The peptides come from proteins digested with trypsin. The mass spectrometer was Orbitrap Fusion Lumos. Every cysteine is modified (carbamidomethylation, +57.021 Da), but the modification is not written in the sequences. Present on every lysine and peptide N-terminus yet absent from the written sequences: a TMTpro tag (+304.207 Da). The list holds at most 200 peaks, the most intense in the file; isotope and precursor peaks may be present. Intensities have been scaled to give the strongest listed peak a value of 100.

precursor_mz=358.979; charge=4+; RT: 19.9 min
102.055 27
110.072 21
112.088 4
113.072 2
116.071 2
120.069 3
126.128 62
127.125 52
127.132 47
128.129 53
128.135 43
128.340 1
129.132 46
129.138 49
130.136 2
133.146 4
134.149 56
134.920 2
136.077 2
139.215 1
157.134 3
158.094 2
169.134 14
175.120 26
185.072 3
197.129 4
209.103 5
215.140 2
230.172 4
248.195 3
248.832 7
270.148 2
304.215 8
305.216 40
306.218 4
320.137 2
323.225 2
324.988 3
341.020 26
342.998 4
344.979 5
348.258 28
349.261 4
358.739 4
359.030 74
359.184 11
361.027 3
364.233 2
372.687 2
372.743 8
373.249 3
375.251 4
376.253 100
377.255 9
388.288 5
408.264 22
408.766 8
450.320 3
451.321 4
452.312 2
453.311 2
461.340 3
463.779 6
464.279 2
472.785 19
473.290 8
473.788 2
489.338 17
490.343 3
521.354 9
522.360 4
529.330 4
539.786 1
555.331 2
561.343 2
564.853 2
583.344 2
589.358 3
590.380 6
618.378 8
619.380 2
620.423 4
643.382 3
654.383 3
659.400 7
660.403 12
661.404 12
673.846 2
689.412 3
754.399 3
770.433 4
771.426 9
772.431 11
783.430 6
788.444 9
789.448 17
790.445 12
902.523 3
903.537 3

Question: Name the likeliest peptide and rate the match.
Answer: ALEAHKR (secure)

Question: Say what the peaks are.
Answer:
175.120 y1
304.215 y2 2+
372.743 y3 2+
248.832 y3 3+
408.264 y4 2+
472.785 y5 2+
529.330 y6 2+
376.253 b1
489.338 b2
618.378 b3
689.412 b4
158.094 y1-NH3
364.233 y3-NH3 2+
463.779 y5-H2O 2+
348.258 a1
461.340 a2
590.380 a3
209.103 int(AH)
102.055 imm(E)
110.072 imm(H)
112.088 imm(R-NH3)
305.216 intact tag
126.128 reporter ion
127.125 reporter ion
127.132 reporter ion
128.129 reporter ion
128.135 reporter ion
129.132 reporter ion
129.138 reporter ion
130.136 reporter ion
133.146 reporter ion
134.149 reporter ion
306.218 intact tag M+1
349.261 a1 M+1
377.255 b1 M+1
408.766 y4 2+ M+1
464.279 y5-H2O 2+ M+1
473.290 y5 2+ M+1
473.788 y5 2+ M+2
490.343 b2 M+1
619.380 b3 M+1

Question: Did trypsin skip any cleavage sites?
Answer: 1 missed: after K6.

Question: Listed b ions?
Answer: b1, b2, b3 and b4.

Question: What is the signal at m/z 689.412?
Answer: That peak, m/z 689.412, is b4: the first 4 residues (ALEA), charge 1+.

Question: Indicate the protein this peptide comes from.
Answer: Serine/threonine-protein phosphatase 2A 56 kDa regulatory subunit (Ppp2r5d, Q7TNL5), residues 577 to 583.